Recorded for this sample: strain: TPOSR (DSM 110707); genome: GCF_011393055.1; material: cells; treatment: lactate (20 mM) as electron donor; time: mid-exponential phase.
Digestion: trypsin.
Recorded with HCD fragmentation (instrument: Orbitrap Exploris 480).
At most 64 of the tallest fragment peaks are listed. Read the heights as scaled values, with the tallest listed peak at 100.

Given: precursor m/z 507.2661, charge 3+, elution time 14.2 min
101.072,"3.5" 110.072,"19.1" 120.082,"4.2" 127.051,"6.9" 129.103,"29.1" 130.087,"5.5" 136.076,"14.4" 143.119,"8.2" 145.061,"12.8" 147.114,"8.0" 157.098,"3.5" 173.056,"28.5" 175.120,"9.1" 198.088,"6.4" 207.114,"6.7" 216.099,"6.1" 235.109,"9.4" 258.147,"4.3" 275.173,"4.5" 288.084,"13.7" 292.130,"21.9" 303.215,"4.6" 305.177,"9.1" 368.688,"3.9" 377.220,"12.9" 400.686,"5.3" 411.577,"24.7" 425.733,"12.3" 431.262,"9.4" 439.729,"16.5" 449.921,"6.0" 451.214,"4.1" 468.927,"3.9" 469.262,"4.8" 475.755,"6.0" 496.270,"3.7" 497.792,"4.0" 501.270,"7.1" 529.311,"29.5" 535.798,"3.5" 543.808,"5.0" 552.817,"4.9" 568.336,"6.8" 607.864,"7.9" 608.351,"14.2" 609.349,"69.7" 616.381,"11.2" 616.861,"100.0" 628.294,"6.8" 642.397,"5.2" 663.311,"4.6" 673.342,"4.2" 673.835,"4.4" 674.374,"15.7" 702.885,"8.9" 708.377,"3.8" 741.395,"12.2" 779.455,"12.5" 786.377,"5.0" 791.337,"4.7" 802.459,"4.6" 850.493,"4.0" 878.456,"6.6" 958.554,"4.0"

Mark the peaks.
147.114 -> y(1) +K, 275.173 -> y(2) +Q, 431.262 -> y(4) +GV, 616.381 -> y(6) +GK, 568.336 -> y(10)(2+), 616.861 -> y(11)(2+) +P, 411.577 -> y(11)(3+), 674.374 -> y(12)(2+) +D, 449.921 -> y(12)(3+), 702.885 -> y(13)(2+) +G, 468.927 -> y(13)(3+), 173.056 -> b(2) +DG, 288.084 -> b(3) +D, 791.337 -> b(7), 129.103 -> y(1)-18, 130.087 -> y(1)-17, 258.147 -> y(2)-17, 608.351 -> y(11)-17(2+), 145.061 -> a(2), 501.270 -> prec-18(3+), 101.072 -> imm Q, 136.076 -> imm Y, 469.262 -> y(13)(3+) 13C

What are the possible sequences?
DGDPSRYLGKGVQK
Reliability: 0.90
Not ruled out: nothing close